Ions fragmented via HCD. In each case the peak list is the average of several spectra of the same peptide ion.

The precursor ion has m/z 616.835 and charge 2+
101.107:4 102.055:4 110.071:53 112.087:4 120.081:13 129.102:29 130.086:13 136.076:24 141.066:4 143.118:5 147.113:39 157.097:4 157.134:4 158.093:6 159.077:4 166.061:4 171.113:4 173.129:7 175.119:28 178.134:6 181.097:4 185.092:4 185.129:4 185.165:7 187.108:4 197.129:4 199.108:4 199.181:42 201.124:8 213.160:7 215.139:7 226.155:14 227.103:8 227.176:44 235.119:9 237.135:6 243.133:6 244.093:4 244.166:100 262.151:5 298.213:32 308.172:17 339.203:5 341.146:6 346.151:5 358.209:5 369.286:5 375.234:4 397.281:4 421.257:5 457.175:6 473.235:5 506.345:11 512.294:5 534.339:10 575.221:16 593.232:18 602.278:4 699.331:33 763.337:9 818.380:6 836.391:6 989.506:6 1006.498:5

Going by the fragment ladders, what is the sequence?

The precursor's neutral mass is 1231.655 Da, given m/z 616.835 and charge 2+.

y series | from C-terminus | start H2O + H+ (19.018):
y1 147.113: +128.095 = K
y2 244.166: +97.053 = P
y4 473.235: +229.069 = perhaps D + N (order unknown)
y5 602.278: +129.043 = E
y6 699.331: +97.053 = P
y7 836.391: +137.060 = H
y9 1006.498: +170.107 = perhaps A + V, or G + L/I (order unknown)
Remaining mass between the last y ion and MH+: 226.16 = a mass that would fit L/I + L/I

b series, N-terminal end first, starting from the mass of a proton (1.007):
b2 227.176: +226.169 = a mass that would fit L/I + L/I
b3 298.213: +71.037 = A
b4 397.281: +99.068 = V
b5 534.339: +137.058 = H
b? 989.506: +455.167 = residues left unassigned
Last b ion to whole peptide (MH+, less water): 225.15 = perhaps K + P (order unknown)

Partial sequence: [226.169 Da]AVHPE[229.069 Da]PK.

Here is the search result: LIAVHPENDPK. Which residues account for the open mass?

226.169: LI, 226.168 by calculation
229.069: ND, 229.070 by calculation
The whole peptide comes to 1231.656 Da, against 1231.655 measured.

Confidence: 0.99
Matched peaks: 101.107: Imm-K, 102.055: Imm-E, 110.071: Imm-H, 129.102: y1-H2O, 130.086: y1-NH3, 143.118: int. AV-CO, 147.113: y1, 157.134: int. IA-CO, 171.113: int. AV, 185.129: int. IA, 199.108: int. PE-CO, 199.181: a2, 226.155: y2-H2O, 227.103: int. PE, 227.176: b2, 235.119: int. HP, 237.135: int. VH, 244.093: int. EN, 244.166: y2, 298.213: b3, 308.172: int. AVH, 341.146: int. PEN, 369.286: a4, 397.281: b4, 421.257: int. IAVH, 473.235: y4, 506.345: a5, 534.339: b5, 602.278: y5, 699.331: y6, 818.380: y7-H2O, 836.391: y7, 989.506: b9, 1006.498: y9